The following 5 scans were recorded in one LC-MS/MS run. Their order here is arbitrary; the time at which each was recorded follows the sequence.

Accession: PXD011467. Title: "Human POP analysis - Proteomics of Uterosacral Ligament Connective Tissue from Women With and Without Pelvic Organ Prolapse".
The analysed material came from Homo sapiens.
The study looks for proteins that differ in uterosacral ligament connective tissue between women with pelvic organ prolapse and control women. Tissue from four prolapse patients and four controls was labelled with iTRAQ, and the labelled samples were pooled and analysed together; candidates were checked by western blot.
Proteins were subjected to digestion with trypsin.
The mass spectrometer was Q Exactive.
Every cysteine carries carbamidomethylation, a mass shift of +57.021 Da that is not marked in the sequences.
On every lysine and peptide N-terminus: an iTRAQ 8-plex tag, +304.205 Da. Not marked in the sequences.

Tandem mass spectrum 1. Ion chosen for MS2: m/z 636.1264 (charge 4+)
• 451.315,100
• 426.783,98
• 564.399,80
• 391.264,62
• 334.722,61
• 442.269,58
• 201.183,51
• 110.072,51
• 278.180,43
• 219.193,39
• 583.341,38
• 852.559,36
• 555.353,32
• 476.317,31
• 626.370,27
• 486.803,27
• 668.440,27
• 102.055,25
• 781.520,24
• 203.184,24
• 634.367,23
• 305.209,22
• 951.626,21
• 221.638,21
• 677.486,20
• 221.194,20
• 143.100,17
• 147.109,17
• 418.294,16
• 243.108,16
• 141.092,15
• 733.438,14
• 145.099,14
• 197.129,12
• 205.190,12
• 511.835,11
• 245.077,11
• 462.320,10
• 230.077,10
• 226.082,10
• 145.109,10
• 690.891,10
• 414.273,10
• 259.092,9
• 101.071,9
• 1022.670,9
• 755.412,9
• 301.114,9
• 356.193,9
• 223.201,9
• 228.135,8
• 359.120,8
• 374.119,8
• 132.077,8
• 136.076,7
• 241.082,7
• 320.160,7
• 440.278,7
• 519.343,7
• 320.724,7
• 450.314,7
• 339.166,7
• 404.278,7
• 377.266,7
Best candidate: HILLAVANDEELNQLLK - confident
Assigned peaks:
• 451.315,100 [y1]
• 426.783,98 [b5++]
• 564.399,80 [y2]
• 391.264,62 [b4++]
• 334.722,61 [b3++]
• 442.269,58 [b1]
• 201.183,51 [?]
• 110.072,51 [imm(H)]
• 278.180,43 [b2++]
• 219.193,39 [?]
• 583.341,38 [?]
• 852.559,36 [b5]
• 555.353,32 [b2]
• 476.317,31 [b6++]
• 626.370,27 [b9++]
• 486.803,27 [?]
• 668.440,27 [b3]
• 102.055,25 [imm(E)]
• 781.520,24 [b4]
• 203.184,24 [?]
• 634.367,23 [?]
• 305.209,22 [cleaved tag]
• 951.626,21 [b6]
• 221.638,21 [b1++]
• 677.486,20 [y3]
• 221.194,20 [?]
• 143.100,17 [?]
• 147.109,17 [?]
• 418.294,16 [?]
• 243.108,16 [int(NQ)]
• 141.092,15 [?]
• 733.438,14 [?]
• 145.099,14 [?]
• 197.129,12 [?]
• 205.190,12 [?]
• 511.835,11 [b7++]
• 245.077,11 [int(DE)]
• 462.320,10 [?]
• 230.077,10 [int(ND)]
• 226.082,10 [?]
• 145.109,10 [?]
• 690.891,10 [b10++]
• 414.273,10 [a1]
• 259.092,9 [int(EE)]
• 101.071,9 [imm(Q)]
• 1022.670,9 [b7]
• 755.412,9 [b11++]
• 301.114,9 [int(AND)]
• 356.193,9 [int(LNQ)]
• 223.201,9 [?]
• 228.135,8 [int(LN)]
• 359.120,8 [int(NDE)]
• 374.119,8 [int(DEE)]
• 132.077,8 [?]
• 136.076,7 [?]
• 241.082,7 [int(EE-H2O)]
• 320.160,7 [?]
• 440.278,7 [?]
• 519.343,7 [?]
• 320.724,7 [?]
• 450.314,7 [?]
• 339.166,7 [?]
• 404.278,7 [?]
• 377.266,7 [?]
Recorded at 69.3 min

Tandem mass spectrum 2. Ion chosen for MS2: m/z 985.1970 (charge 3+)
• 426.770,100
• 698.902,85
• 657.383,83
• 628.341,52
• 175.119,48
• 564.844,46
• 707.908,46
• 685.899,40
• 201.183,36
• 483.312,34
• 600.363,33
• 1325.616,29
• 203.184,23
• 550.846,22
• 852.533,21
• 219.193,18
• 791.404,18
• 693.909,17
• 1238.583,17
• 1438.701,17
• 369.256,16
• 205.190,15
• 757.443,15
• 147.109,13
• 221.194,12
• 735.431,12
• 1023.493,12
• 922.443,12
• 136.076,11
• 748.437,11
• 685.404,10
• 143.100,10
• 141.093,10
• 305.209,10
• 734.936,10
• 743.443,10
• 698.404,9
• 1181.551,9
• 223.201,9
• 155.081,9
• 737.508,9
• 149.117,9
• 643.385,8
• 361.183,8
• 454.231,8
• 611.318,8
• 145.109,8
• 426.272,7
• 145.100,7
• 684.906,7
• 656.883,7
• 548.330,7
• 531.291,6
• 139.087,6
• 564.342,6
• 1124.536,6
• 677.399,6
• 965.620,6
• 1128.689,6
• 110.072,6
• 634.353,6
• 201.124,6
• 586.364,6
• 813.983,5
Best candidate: KDLYANTVLSGGSTM[+15.9949]YPGIADR - fairly confident
Assigned peaks:
• 426.770,100 [b2++]
• 698.902,85 [b7-H2O++]
• 657.383,83 [b6++]
• 628.341,52 [y6]
• 175.119,48 [y1]
• 564.844,46 [b4++]
• 707.908,46 [b7++]
• 685.899,40 [?]
• 201.183,36 [?]
• 483.312,34 [b3++]
• 600.363,33 [b5++]
• 1325.616,29 [?]
• 203.184,23 [?]
• 550.846,22 [?]
• 852.533,21 [b2]
• 219.193,18 [?]
• 791.404,18 [y7]
• 693.909,17 [?]
• 1238.583,17 [?]
• 1438.701,17 [?]
• 369.256,16 [b1++]
• 205.190,15 [?]
• 757.443,15 [b8++]
• 147.109,13 [?]
• 221.194,12 [?]
• 735.431,12 [?]
• 1023.493,12 [?]
• 922.443,12 [?]
• 136.076,11 [imm(Y)]
• 748.437,11 [b8-H2O++]
• 685.404,10 [?]
• 143.100,10 [?]
• 141.093,10 [?]
• 305.209,10 [cleaved tag]
• 734.936,10 [?]
• 743.443,10 [?]
• 698.404,9 [?]
• 1181.551,9 [?]
• 223.201,9 [?]
• 155.081,9 [int(PG)]
• 737.508,9 [b1]
• 149.117,9 [?]
• 643.385,8 [?]
• 361.183,8 [y3]
• 454.231,8 [int(PGIAD)]
• 611.318,8 [y6-NH3]
• 145.109,8 [?]
• 426.272,7 [?]
• 145.100,7 [?]
• 684.906,7 [?]
• 656.883,7 [?]
• 548.330,7 [?]
• 531.291,6 [y5]
• 139.087,6 [?]
• 564.342,6 [?]
• 1124.536,6 [?]
• 677.399,6 [?]
• 965.620,6 [b3]
• 1128.689,6 [b4]
• 110.072,6 [?]
• 634.353,6 [?]
• 201.124,6 [int(TV)]
• 586.364,6 [?]
• 813.983,5 [b9++]
Recorded at 56.1 min

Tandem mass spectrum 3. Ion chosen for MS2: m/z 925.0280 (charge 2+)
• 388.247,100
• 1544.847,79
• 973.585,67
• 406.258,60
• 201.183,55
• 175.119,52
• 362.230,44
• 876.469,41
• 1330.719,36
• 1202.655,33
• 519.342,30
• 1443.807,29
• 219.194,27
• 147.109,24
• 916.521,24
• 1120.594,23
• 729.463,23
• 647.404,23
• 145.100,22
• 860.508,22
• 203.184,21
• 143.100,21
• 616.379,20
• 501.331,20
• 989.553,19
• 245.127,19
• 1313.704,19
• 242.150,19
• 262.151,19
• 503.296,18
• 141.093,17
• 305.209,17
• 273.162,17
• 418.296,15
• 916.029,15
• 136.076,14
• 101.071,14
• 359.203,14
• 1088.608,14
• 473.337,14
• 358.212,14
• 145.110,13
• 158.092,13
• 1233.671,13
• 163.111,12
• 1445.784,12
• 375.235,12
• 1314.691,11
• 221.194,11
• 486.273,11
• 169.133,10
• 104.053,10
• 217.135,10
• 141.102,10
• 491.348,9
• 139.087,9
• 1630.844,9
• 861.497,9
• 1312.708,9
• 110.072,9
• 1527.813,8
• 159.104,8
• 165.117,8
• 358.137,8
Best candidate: TIQNDIMLLQLSR - confident
Assigned peaks:
• 388.247,100 [?]
• 1544.847,79 [?]
• 973.585,67 [y8]
• 406.258,60 [b1]
• 201.183,55 [?]
• 175.119,52 [y1]
• 362.230,44 [?]
• 876.469,41 [b5]
• 1330.719,36 [y11]
• 1202.655,33 [y10]
• 519.342,30 [b2]
• 1443.807,29 [y12]
• 219.194,27 [?]
• 147.109,24 [?]
• 916.521,24 [precursor-NH3++]
• 1120.594,23 [b7]
• 729.463,23 [y6]
• 647.404,23 [b3]
• 145.100,22 [?]
• 860.508,22 [y7]
• 203.184,21 [?]
• 143.100,21 [?]
• 616.379,20 [y5]
• 501.331,20 [b2-H2O]
• 989.553,19 [b6]
• 245.127,19 [y2-NH3]
• 1313.704,19 [y11-NH3]
• 242.150,19 [int(IQ)]
• 262.151,19 [y2]
• 503.296,18 [y4]
• 141.093,17 [?]
• 305.209,17 [?]
• 273.162,17 [?]
• 418.296,15 [?]
• 916.029,15 [precursor-H2O++]
• 136.076,14 [?]
• 101.071,14 [imm(Q)]
• 359.203,14 [?]
• 1088.608,14 [y9]
• 473.337,14 [?]
• 358.212,14 [y3-NH3]
• 145.110,13 [?]
• 158.092,13 [y1-NH3]
• 1233.671,13 [b8]
• 163.111,12 [?]
• 1445.784,12 [?]
• 375.235,12 [y3]
• 1314.691,11 [?]
• 221.194,11 [?]
• 486.273,11 [y4-NH3]
• 169.133,10 [?]
• 104.053,10 [imm(M)]
• 217.135,10 [?]
• 141.102,10 [?]
• 491.348,9 [a2]
• 139.087,9 [?]
• 1630.844,9 [?]
• 861.497,9 [?]
• 1312.708,9 [y11-H2O]
• 110.072,9 [?]
• 1527.813,8 [?]
• 159.104,8 [?]
• 165.117,8 [?]
• 358.137,8 [int(QND)]
Recorded at 67.6 min

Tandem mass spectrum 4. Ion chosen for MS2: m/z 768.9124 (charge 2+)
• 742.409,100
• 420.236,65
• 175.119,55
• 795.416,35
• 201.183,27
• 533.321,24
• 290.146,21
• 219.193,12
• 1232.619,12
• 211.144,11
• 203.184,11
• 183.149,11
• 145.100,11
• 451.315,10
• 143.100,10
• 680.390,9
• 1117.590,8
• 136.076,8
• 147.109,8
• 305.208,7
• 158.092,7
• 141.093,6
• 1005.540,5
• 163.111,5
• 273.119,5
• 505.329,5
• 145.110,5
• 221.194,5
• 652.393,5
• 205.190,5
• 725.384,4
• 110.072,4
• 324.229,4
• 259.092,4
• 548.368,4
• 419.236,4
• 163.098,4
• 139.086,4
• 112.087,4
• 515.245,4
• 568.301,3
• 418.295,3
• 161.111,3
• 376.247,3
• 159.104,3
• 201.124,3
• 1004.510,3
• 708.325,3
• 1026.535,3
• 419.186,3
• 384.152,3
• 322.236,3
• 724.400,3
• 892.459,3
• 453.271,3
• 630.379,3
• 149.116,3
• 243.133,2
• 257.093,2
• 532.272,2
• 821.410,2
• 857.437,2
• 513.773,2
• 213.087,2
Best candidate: DLFDPIIEDR - confident
Assigned peaks:
• 742.409,100 [y6]
• 420.236,65 [b1]
• 175.119,55 [y1]
• 795.416,35 [b4]
• 201.183,27 [?]
• 533.321,24 [b2]
• 290.146,21 [y2]
• 219.193,12 [?]
• 1232.619,12 [?]
• 211.144,11 [int(PI)]
• 203.184,11 [?]
• 183.149,11 [int(PI-CO)]
• 145.100,11 [?]
• 451.315,10 [?]
• 143.100,10 [?]
• 680.390,9 [b3]
• 1117.590,8 [y9]
• 136.076,8 [?]
• 147.109,8 [?]
• 305.208,7 [?]
• 158.092,7 [y1-NH3]
• 141.093,6 [?]
• 1005.540,5 [b6]
• 163.111,5 [?]
• 273.119,5 [y2-NH3]
• 505.329,5 [a2]
• 145.110,5 [?]
• 221.194,5 [?]
• 652.393,5 [a3]
• 205.190,5 [?]
• 725.384,4 [y6-NH3]
• 110.072,4 [?]
• 324.229,4 [int(PII)]
• 259.092,4 [?]
• 548.368,4 [?]
• 419.236,4 [?]
• 163.098,4 [?]
• 139.086,4 [?]
• 112.087,4 [imm(R-NH3)]
• 515.245,4 [y4-NH3]
• 568.301,3 [?]
• 418.295,3 [?]
• 161.111,3 [?]
• 376.247,3 [?]
• 159.104,3 [?]
• 201.124,3 [?]
• 1004.510,3 [y8]
• 708.325,3 [?]
• 1026.535,3 [?]
• 419.186,3 [y3]
• 384.152,3 [?]
• 322.236,3 [?]
• 724.400,3 [y6-H2O]
• 892.459,3 [b5]
• 453.271,3 [int(PIIE)]
• 630.379,3 [?]
• 149.116,3 [?]
• 243.133,2 [int(IE)]
• 257.093,2 [?]
• 532.272,2 [y4]
• 821.410,2 [?]
• 857.437,2 [y7]
• 513.773,2 [?]
• 213.087,2 [int(DP)]
Recorded at 59.6 min

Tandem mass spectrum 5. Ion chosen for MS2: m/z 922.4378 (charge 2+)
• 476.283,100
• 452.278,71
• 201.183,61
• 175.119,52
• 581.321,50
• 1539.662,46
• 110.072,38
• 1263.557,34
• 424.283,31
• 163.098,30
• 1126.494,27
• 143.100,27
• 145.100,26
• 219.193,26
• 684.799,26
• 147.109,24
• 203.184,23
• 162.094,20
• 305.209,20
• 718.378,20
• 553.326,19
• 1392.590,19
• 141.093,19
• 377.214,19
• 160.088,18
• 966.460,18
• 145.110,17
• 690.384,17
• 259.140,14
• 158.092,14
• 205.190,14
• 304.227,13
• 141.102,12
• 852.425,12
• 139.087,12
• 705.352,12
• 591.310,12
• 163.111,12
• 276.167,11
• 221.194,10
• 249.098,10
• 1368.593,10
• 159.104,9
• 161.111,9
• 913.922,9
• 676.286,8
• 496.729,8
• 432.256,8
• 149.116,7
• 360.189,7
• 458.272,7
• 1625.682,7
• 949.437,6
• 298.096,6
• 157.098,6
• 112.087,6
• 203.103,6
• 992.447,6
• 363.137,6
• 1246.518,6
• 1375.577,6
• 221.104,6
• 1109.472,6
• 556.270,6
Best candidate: FEHCNFNDVTTR - confident
Assigned peaks:
• 476.283,100 [y4]
• 452.278,71 [b1]
• 201.183,61 [?]
• 175.119,52 [y1]
• 581.321,50 [b2]
• 1539.662,46 [?]
• 110.072,38 [imm(H)]
• 1263.557,34 [y10]
• 424.283,31 [a1]
• 163.098,30 [?]
• 1126.494,27 [y9]
• 143.100,27 [?]
• 145.100,26 [?]
• 219.193,26 [?]
• 684.799,26 [b8++]
• 147.109,24 [?]
• 203.184,23 [?]
• 162.094,20 [?]
• 305.209,20 [?]
• 718.378,20 [b3]
• 553.326,19 [a2]
• 1392.590,19 [y11]
• 141.093,19 [?]
• 377.214,19 [y3]
• 160.088,18 [?]
• 966.460,18 [y8]
• 145.110,17 [?]
• 690.384,17 [a3]
• 259.140,14 [y2-NH3]
• 158.092,14 [y1-NH3]
• 205.190,14 [?]
• 304.227,13 [?]
• 141.102,12 [?]
• 852.425,12 [y7]
• 139.087,12 [?]
• 705.352,12 [y6]
• 591.310,12 [y5]
• 163.111,12 [?]
• 276.167,11 [y2]
• 221.194,10 [?]
• 249.098,10 [?]
• 1368.593,10 [b8]
• 159.104,9 [?]
• 161.111,9 [?]
• 913.922,9 [precursor-NH3++]
• 676.286,8 [b8-NH3++]
• 496.729,8 [?]
• 432.256,8 [?]
• 149.116,7 [?]
• 360.189,7 [y3-NH3]
• 458.272,7 [y4-H2O]
• 1625.682,7 [?]
• 949.437,6 [y8-NH3]
• 298.096,6 [int(HC)]
• 157.098,6 [?]
• 112.087,6 [imm(R-NH3)]
• 203.103,6 [int(TT)]
• 992.447,6 [b5]
• 363.137,6 [?]
• 1246.518,6 [y10-NH3]
• 1375.577,6 [y11-NH3]
• 221.104,6 [?]
• 1109.472,6 [y9-NH3]
• 556.270,6 [?]
Recorded at 35.8 min